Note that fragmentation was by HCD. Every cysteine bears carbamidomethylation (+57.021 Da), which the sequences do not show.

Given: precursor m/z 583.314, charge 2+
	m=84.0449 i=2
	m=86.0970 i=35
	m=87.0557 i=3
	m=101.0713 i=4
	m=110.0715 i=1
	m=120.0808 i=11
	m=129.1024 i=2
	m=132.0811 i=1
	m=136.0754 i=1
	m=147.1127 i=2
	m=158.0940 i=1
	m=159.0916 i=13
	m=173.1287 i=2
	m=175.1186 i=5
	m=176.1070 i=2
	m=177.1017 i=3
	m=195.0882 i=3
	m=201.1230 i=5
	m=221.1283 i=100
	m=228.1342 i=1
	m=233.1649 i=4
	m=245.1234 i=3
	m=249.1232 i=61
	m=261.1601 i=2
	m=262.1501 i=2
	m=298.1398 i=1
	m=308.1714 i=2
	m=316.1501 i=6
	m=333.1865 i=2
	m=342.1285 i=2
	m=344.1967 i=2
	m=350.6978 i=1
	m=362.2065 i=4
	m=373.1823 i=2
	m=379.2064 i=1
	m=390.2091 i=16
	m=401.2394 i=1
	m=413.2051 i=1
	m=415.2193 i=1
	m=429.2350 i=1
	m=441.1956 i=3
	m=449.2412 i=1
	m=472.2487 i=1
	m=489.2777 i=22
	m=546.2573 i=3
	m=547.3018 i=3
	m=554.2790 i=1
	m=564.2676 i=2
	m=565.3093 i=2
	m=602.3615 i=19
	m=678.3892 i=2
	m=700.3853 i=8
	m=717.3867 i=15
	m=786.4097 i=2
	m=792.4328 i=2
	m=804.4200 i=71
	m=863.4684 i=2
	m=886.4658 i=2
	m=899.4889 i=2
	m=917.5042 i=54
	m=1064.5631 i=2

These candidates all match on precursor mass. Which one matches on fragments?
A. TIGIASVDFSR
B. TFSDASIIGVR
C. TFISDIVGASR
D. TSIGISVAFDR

C, which is TFISDIVGASR. Compare the matched b and y ions: 3 for A, 4 for B, 14 for C and 3 for D.

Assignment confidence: 0.99
Fragment assignments: y1 175.1186 | y2 262.1501 | y3 333.1865 | y4 390.2091 | y5 489.2777 | y6 602.3615 | y7 717.3867 | y8 804.4200 | y9 917.5042 | y10 1064.5631 | b2 249.1232 | b3 362.2065 | b4 449.2412 | b5 564.2676 | y1-NH3 158.0940 | y2-NH3 245.1234 | y4-NH3 373.1823 | y5-NH3 472.2487 | y8-H2O 786.4097 | y9-H2O 899.4889 | b3-H2O 344.1967 | b5-H2O 546.2573 | b9-H2O 886.4658 | a2 221.1283 | IS-CO internal 173.1287 | IS internal 201.1230 | VGA internal 228.1342 | FI-CO internal 233.1649 | FI internal 261.1601 | ISD-H2O internal 298.1398 | ISD internal 316.1501 | SDIV internal 415.2193 | ISDI internal 429.2350 | L/I immonium 86.0970 | F immonium 120.0808
Probably mixed in: GHIASVLNAWPEDVIK (3+, m/z 583.65): y1 147.1127 | b2 195.0882 | b3 308.1714 | b4 379.2064 | b6 565.3093 | b7 678.3892 | y6 700.3853 | b8 792.4328 | b9 863.4684